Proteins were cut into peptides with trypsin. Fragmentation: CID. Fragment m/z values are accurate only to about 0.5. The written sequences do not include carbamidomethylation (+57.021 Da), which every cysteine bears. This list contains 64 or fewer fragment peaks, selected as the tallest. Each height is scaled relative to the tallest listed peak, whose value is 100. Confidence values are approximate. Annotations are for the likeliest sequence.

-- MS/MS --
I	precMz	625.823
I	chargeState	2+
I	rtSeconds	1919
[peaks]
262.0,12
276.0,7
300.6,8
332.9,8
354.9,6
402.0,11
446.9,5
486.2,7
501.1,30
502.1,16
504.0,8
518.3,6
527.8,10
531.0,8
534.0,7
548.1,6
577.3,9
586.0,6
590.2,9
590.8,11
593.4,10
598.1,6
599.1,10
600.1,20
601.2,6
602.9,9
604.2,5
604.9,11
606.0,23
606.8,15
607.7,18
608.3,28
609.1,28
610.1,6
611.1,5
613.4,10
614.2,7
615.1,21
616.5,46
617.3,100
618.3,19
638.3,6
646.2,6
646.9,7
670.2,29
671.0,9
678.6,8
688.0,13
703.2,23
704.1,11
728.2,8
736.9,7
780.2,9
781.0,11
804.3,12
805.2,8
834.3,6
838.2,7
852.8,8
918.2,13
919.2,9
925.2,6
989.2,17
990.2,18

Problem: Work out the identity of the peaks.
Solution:
616.5,precursor-H2O++
703.2,y7+
989.2,y10+
918.2,y9+
804.3,y8+
262.0,b2+
604.9,b6+
704.1,y7+ iso1
919.2,y9+ iso1
531.0,b5-NH3+
332.9,b3+
276.0,y2+
548.1,b5+
646.2,y6+
446.9,b4+

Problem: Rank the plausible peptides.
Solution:
#1 FNANTGGTLVEK	0.95

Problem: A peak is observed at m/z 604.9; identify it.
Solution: m/z 604.9 = b6+; the first 6 residues (FNANTG), charge 1+.

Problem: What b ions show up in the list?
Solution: b2, b3, b4, b5 and b6.

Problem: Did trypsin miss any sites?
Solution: The peptide contains none.